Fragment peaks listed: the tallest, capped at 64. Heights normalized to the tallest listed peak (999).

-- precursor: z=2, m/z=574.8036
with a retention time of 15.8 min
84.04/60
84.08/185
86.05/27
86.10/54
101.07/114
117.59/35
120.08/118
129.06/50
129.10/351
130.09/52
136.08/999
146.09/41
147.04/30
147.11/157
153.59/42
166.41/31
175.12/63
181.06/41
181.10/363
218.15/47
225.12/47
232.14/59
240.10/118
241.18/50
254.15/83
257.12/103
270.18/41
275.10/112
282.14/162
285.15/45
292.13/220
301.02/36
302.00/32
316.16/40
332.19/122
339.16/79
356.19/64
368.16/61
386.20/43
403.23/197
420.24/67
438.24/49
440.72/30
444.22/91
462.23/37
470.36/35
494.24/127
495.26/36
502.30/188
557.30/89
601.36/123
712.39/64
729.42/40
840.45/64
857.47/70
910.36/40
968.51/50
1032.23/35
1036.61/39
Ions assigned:
mz,ion
147.11,y1+ +K
218.15,y2+ +A
332.19,y3+ +N
403.23,y4+ +A
502.30,y5+ +V
601.36,y6+ +V
729.42,y7+ +Q
857.47,y8+ +Q
292.13,b2+ +YQ
129.10,y1-H2O+
130.09,y1-NH3+
386.20,y4-NH3+
712.39,y7-NH3+
840.45,y8-NH3+
968.51,y9-NH3+
275.10,b2-NH3+
257.12,internal QQ
270.18,internal VVA
285.15,internal VAN
356.19,internal QQV
84.04,imm. Q-NH3
84.08,imm. K-NH3
101.07,imm. Q
136.08,imm. Y
ID: YQQQVVANAK (almost certain, 99%)
Modified residues: none
Elemental formula: C50H81N15O16
Precursor mass error: -5.2 ppm
Share of listed intensity explained: 60%
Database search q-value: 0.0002
Source protein: Serine hydroxymethyltransferase (glyA, A0A0K2G6K8)
Organism: Nitrospira moscoviensis
Observed mass: 1147.593 Da
Residues the ladder does not order: Y1-Q2

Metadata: This sample is of Nitrospira moscoviensis origin. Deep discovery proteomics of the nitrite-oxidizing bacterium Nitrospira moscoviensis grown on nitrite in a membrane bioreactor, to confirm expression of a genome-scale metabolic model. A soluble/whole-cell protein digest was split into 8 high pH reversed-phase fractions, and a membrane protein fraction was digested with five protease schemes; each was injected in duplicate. Conditions of this sample: run type: fraction series; strain: M-1; genome: NZ_CP011801.1; material: cells; medium: NOB mineral salts medium with nitrite; setting: membrane bioreactor, steady state; extract: soluble protein fraction, high pH reversed-phase fractionated; fraction: high pH fraction 3. Proteins were proteolysed with trypsin. The measurements were made on Q Exactive.